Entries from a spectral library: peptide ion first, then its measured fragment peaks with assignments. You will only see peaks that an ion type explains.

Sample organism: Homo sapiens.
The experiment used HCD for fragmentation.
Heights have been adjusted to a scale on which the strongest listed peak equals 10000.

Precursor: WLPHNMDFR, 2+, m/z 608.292
-----
110.072(993) "immonium H"
120.082(450) "immonium F"
158.093(290) "y1-NH3"
159.092(504) "immonium W"
175.120(792) "y1"
207.125(429) "PH-CO internal"
235.120(3069) "PH internal"
246.092(139) "NM internal"
252.110(380) "HN internal"
272.177(1884) "a2"
300.172(250) "b2"
304.177(133) "y2-H2O"
305.162(607) "y2-NH3"
322.189(10000) "y2"
349.163(372) "PHN internal"
361.120(145) "NMD internal"
410.184(1381) "y6++"
437.217(168) "y3"
449.706(119) "y7-H2O++"
458.711(814) "y7++"
498.179(1183) "HNMD internal"
568.257(456) "y4"
595.232(1290) "PHNMD internal"
665.275(456) "y5-NH3"
682.301(3115) "y5"
742.302(133) "PHNMDF internal"
819.361(948) "y6"
877.373(110) "b7-NH3"
899.389(166) "y7-NH3"
916.413(3677) "y7"
-----
How sure: 99%

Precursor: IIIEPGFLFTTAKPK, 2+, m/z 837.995
-----
120.081(4309) "immonium F"
129.102(2225) "y1-H2O"
147.112(1165) "y1"
155.081(1255) "PG internal"
199.180(7725) "a2"
215.138(1483) "IE-CO internal"
227.175(10000) "b2"
243.133(2915) "IE internal"
244.165(2120) "y2"
261.159(591) "FL internal"
302.149(1499) "PGF internal"
340.259(2419) "b3"
356.217(1371) "IIE internal"
415.234(1004) "PGFL internal"
469.302(894) "b4"
603.847(2256) "y11++"
645.387(727) "y6"
659.859(790) "y12-NH3++"
792.464(1044) "y7"
905.535(874) "y8"
1206.682(4729) "y11"
1335.716(820) "y12"
1336.714(859) "y12 iso1"
1448.800(854) "y13"
1449.804(900) "y13 iso1"
-----
How sure: 99%

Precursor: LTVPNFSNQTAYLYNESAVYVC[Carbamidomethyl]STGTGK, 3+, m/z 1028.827
-----
101.072(876) "immonium Q"
102.055(634) "immonium E"
120.081(1957) "immonium F"
129.103(2434) "y1-H2O"
133.043(626) "immonium C(cam)"
136.076(10000) "immonium Y"
147.114(856) "y1"
197.129(2438) "b2-H2O"
204.134(1201) "y2"
212.103(2754) "PN internal"
215.140(1031) "b2"
216.098(621) "GTG internal"
226.083(769) "NE-H2O internal"
235.145(693) "VY-CO internal"
244.093(1646) "NE internal"
249.161(955) "YL-CO internal"
258.145(589) "SAV internal"
263.140(743) "VY internal"
277.156(1058) "YL internal"
278.115(1081) "YN internal"
296.198(1841) "b3-H2O"
305.181(905) "y3"
359.169(981) "PNF internal"
362.204(1903) "y4"
407.156(766) "YNE internal"
463.254(1545) "y5"
550.284(1990) "y6"
560.247(650) "PNFSN internal"
688.305(766) "PNFSNQ internal"
692.301(792) "y7-H2O"
710.314(3706) "y7"
809.381(2334) "y8"
972.443(3418) "y9"
1071.516(1904) "y10"
1142.550(942) "y11"
1155.570(726) "b11-H2O"
1173.585(578) "b11"
1229.576(996) "y12"
-----
How sure: 99%